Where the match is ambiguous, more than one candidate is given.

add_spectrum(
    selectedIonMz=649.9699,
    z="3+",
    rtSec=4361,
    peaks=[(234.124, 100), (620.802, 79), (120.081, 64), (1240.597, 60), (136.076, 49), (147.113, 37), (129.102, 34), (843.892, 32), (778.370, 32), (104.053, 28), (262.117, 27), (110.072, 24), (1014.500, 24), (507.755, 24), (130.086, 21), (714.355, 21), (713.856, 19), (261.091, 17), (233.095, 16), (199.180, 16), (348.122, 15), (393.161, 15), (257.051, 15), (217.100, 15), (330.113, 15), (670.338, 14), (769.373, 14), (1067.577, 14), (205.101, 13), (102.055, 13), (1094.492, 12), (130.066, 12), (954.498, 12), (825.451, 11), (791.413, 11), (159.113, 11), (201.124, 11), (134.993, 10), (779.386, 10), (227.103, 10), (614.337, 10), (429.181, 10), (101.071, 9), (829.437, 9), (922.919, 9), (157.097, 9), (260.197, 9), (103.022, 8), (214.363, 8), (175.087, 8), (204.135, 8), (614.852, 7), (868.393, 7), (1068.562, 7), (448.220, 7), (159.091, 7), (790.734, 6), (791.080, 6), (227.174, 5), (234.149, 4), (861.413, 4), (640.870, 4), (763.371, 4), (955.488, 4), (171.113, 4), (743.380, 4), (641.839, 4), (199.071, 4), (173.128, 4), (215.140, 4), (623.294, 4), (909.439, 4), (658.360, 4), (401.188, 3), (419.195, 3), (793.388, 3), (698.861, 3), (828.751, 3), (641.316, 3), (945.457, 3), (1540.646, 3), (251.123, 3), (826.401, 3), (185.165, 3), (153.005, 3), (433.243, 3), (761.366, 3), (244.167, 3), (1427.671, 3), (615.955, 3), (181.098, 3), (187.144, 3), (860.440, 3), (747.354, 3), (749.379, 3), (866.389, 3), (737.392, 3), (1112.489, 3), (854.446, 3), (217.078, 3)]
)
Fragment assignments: 147.113 y1 +K, 448.220 y3 +WD, 1014.500 y8, 507.755 y8++, 1240.597 y10 +PE, 620.802 y10++, 670.338 y11++ +V, 713.856 y12++ +S, 778.370 y13++ +E, 262.117 b2 +NF, 393.161 b3 +M, 843.892 b14++, 129.102 y1-H2O, 130.086 y1-NH3, 769.373 y13-H2O++, 234.124 a2, 227.103 int PE, 233.095 int ME-CO, 261.091 int ME, 330.113 int MES-H2O, 348.122 int MES, 102.055 Imm-E, 104.053 Imm-M, 120.081 Imm-F, 159.091 Imm-W, 714.355 y12++ iso1
Candidate peptides:
  NFMESVPEPRPSEWDK [0.99]
Mass error: +2.4 ppm
Intensity explained: 59%
Backbone bonds with an ion: 9 of 15
Organism: Mus musculus
Neutral mass: 1946.888 Da
Order not shown by the fragments: N1-F2, P7-E8, P9-E13

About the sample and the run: Species of origin: Mus musculus. Conditions of this sample: strain: C57BL/10J; extract: SDS lysate, MED FASP LysC and trypsin digest. The proteins were cleaved with trypsin. Peptides were fragmented with HCD and the spectra were recorded on Q Exactive HF.